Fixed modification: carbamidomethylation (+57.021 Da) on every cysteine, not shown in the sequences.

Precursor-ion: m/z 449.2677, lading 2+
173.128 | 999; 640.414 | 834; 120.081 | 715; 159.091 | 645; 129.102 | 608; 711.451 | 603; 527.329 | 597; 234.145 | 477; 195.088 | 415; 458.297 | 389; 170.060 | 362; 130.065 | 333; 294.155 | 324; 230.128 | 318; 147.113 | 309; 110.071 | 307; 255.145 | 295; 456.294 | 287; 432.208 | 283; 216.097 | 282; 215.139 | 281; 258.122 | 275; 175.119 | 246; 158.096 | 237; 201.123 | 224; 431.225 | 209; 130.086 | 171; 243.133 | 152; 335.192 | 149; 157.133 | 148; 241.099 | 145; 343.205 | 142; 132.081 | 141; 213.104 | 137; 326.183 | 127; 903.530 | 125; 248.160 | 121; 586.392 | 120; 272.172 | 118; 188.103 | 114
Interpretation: WALALAPR [firm, 99%]
Modifications: none; Calculated monoisotopic mass: 896.5232 Da; Precursor mass error: -2.6 ppm; Source protein: Metal transporter CNNM3 (Cnnm3, Q32NY4); Residues the ladder does not order: none
Ion assignments: 175.119 (y1+ +R); 272.172 (y2+ +P); 343.205 (y3+ +A); 456.294 (y4+ +L); 527.329 (y5+ +A); 640.414 (y6+ +L); 711.451 (y7+ +A); 258.122 (b2+ +WA); 255.145 (y2-NH3+); 326.183 (y3-NH3+); 230.128 (a2+); 159.091 (imm W)

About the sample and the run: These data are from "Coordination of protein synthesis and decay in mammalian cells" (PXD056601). Sample origin: Mus musculus. Proteins were digested with trypsin. MS/MS on Orbitrap Exploris 480, fragmentation by HCD.